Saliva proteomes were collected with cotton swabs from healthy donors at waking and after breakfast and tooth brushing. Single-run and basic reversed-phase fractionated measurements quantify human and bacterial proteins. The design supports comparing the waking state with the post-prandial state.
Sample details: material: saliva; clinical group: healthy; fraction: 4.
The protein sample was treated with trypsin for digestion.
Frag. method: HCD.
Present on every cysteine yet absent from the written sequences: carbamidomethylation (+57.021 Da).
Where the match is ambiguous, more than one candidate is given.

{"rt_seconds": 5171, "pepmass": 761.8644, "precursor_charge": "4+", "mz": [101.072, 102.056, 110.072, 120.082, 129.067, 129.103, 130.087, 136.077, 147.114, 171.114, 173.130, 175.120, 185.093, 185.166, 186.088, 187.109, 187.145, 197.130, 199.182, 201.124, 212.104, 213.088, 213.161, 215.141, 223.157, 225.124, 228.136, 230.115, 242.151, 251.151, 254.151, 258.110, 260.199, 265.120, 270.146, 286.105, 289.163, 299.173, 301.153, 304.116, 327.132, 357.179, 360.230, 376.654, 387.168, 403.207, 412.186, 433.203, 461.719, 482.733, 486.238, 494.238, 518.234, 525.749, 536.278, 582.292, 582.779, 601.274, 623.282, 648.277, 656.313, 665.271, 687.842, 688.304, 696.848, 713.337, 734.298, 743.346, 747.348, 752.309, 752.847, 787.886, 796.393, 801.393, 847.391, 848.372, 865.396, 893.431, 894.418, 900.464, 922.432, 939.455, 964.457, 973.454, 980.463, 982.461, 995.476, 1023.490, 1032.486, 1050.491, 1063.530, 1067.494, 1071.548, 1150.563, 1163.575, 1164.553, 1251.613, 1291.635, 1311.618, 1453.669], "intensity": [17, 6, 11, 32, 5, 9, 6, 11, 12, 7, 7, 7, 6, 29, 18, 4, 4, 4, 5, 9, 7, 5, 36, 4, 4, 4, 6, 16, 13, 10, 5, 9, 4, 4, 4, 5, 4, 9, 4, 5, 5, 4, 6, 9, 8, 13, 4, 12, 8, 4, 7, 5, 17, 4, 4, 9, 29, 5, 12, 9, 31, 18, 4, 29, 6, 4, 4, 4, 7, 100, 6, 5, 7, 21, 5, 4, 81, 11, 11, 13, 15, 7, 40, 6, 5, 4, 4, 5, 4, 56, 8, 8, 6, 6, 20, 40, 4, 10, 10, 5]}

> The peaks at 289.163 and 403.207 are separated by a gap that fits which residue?
The gap equals 114.044 and corresponds to asparagine (N), which has a residue mass of 114.043.

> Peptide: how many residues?
It has 27 residues.

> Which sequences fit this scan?
1. HLNEEELGQLQTQASDTSVVLSM(+15.99)DNNR 99%

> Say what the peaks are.
101.07  Q immonium
102.06  E immonium
110.07  H immonium
171.11  internal-LG
173.13  internal-LS-CO
175.12  y1
185.17  internal-VL-CO
186.09  internal-GQ
187.11  internal-SV
201.12  internal-LS
212.10  internal-QT-H2O
213.16  internal-VL
223.16  a2
228.14  internal-LN
230.12  internal-QT
242.15  internal-QL
251.15  b2
286.11  internal-SDT-H2O
289.16  y2
299.17  internal-LGQ
301.15  internal-TQA
304.12  internal-SDT
357.18  internal-LNE
376.65  y6++
403.21  y3
461.72  b8++
482.73  y8++
494.24  b4
518.23  y4
525.75  b9++
582.29  b10++
601.27  y5-CH4SO
623.28  b5
665.27  y5
687.84  b12-H2O++
688.30  y6-CH4SO
696.85  b12++
734.30  y6-H2O
752.31  y6
787.89  b14-NH3++
796.39  b14++
801.39  y7-CH4SO
847.39  b7-H2O
900.46  y8-CH4SO
922.43  b8
964.46  y8
982.46  b18-H2O++
1032.49  b9-H2O
1050.49  b9
1063.53  y9
1150.56  y10
1163.58  b10
1251.61  y11
1291.64  b11
1453.67  y13

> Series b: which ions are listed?
b2, b4, b5, b8, b9, b10, b11, b12 and b14.

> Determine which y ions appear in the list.
y1, y2, y3, y4, y5, y6, y8, y9, y10, y11 and y13.